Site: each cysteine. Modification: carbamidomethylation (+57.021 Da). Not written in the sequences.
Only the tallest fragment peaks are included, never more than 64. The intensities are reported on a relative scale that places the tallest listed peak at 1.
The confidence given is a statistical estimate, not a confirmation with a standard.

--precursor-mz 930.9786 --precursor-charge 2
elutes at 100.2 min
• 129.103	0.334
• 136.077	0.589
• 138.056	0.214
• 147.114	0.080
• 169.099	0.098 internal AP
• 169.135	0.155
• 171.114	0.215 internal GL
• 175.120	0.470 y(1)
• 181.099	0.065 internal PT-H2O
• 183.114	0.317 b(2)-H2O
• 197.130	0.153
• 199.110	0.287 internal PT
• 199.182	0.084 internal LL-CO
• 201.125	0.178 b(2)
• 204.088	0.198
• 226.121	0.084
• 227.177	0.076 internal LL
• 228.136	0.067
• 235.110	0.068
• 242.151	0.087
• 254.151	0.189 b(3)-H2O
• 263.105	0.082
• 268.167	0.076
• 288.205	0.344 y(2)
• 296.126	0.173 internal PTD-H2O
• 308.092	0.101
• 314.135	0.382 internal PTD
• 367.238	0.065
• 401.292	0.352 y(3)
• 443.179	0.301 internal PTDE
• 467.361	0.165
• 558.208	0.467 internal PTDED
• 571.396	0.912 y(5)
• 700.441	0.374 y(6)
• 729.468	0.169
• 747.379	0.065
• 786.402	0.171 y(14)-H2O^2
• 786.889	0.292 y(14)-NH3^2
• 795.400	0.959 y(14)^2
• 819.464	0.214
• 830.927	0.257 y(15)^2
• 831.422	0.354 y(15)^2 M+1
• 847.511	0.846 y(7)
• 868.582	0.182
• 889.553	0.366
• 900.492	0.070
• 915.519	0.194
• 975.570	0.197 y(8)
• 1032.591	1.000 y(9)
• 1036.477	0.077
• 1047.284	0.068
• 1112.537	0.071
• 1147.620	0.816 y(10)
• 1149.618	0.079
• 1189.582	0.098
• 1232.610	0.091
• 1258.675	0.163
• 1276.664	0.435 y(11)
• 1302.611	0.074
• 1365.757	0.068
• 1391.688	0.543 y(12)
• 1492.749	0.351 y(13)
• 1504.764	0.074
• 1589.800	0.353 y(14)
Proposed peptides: {"LSAPTDEDGQFEGLLLR": "confident, 99%"}
Chemical formula: C81H129N21O29 | Calculated monoisotopic mass: 1859.9265 Da | Precursor mass error: +8.7 ppm | Intensity explained: 72% | Bond coverage: 14 of 16 | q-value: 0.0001 | Species: Ixodes scapularis | Measured neutral mass: 1859.943 Da | Order not fixed by the main ion series: L1-S2, G13-L14

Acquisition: The study covers Ixodes scapularis and Oryctolagus cuniculus. The study identifies proteins forming the inner core layer of Ixodes scapularis attachment cement, aiming to find targets whose disruption would prevent tick feeding. Cement was isolated by laser-capture microdissection from cryosections of rabbit skin biopsies at sites where adult female ticks had been attached for 6 h or 24 h, and proteins were identified by LC-MS/MS, with unfed tick mouthparts used for comparison. Recorded for this sample: extract: urea protein extract, trypsin digest. The protease here was trypsin. Instrument | Q Exactive HF.